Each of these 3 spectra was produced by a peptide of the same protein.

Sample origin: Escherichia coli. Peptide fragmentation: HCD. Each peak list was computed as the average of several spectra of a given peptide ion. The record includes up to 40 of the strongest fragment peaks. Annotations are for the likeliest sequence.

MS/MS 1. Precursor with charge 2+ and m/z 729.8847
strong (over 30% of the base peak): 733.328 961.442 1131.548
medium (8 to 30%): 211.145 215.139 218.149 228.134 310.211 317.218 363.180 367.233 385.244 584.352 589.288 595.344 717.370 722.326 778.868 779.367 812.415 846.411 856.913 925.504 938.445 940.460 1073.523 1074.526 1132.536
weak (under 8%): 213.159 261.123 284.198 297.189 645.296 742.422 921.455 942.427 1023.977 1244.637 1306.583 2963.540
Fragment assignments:
y3 +MGR 363.180
y7 733.328
y8 +L 846.411
y9 +N(+0.98) 961.442
y10 +L 1074.526
y11 +G 1131.548
y12 +I 1244.637
b2 +IT 215.139
b4 +IG 385.244
b3-H2O 310.211
b4-H2O 367.233
b6-H2O 595.344
LP internal 211.145
IGL internal 284.198
y11 iso1 1132.536
Proposed peptide: ITIGLN(+0.98)LPSGEMGR 0.99

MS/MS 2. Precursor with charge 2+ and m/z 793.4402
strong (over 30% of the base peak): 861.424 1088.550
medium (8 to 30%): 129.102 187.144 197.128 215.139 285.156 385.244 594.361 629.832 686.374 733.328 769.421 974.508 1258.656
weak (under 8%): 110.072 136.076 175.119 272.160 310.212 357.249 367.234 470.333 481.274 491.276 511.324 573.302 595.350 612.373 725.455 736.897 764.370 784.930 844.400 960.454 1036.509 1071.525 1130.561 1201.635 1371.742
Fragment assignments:
y4 491.276
y7 +SGE 764.370
y8 +P 861.424
y9 +L 974.508
y10 +N 1088.550
y11 +L 1201.635
y12 +G 1258.656
y12 2+ 629.832
y13 +I 1371.742
y13 2+ 686.374
y14 2+ +T 736.897
b2 +IT 215.139
b4 +IG 385.244
b6 +LN 612.373
b7 +L 725.455
y1-H2O 129.102
y8-NH3 844.400
y10-NH3 1071.525
b2-H2O 197.128
b3-H2O 310.212
b4-H2O 367.234
b6-H2O 594.361
b6-NH3 595.350
a2 187.144
a4 357.249
precursor-NH3 2+ 784.930
TIG internal 272.160
GLN internal 285.156
Proposed peptide: ITIGLNLPSGEMGRK 0.99

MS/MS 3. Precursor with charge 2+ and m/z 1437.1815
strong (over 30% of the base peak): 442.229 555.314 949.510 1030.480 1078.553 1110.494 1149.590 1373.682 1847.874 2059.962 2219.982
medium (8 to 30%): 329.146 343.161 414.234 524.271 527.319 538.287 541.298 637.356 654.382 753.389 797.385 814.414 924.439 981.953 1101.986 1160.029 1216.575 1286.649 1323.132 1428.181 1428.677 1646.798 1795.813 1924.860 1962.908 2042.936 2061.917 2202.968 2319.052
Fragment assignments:
y7 753.389
y9 +PV 949.510
y10 +E 1078.553
y11 +A 1149.590
y12 +H 1286.649
y13 +S 1373.682
y15 +C(+57.02)I 1646.798
y17 +SN 1847.874
y17 2+ 924.439
y18 +N(+0.98) 1962.908
y18 2+ 981.953
y19 +P 2059.962
y19 2+ 1030.480
y20 +C(+57.02) 2219.982
y20 2+ 1110.494
y21 +V 2319.052
y21 2+ 1160.029
y22 2+ +L 1216.575
y24 2+ +NV 1323.132
b3 +IDN 343.161
b4 +V 442.229
b5 +L 555.314
b6 +V 654.382
b7 +C(+57.02) 814.414
b16 1795.813
b17 +E 1924.860
y19-NH3 2042.936
y20-NH3 2202.968
y20-NH3 2+ 1101.986
b5-NH3 538.287
b6-NH3 637.356
b7-NH3 797.385
a4 414.234
a5 527.319
precursor-H2O 2+ 1428.181
precursor-NH3 2+ 1428.677
DNV internal 329.146
Proposed peptide: IDNVLVC(+57.02)PN(+0.98)SNC(+57.02)ISHAEPVSSSFAVR 0.95

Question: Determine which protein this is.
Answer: Aspartate carbamoyltransferase regulatory chain (pyrI, P0A7F3).

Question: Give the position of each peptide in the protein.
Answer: ITIGLNLPSGEMGR (42-55), ITIGLNLPSGEMGRK (42-56), IDNVLVCPNSNCISHAEPVSSSFAVR (103-128).

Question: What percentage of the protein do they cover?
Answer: covered=41; length=153 residues; coverage=27%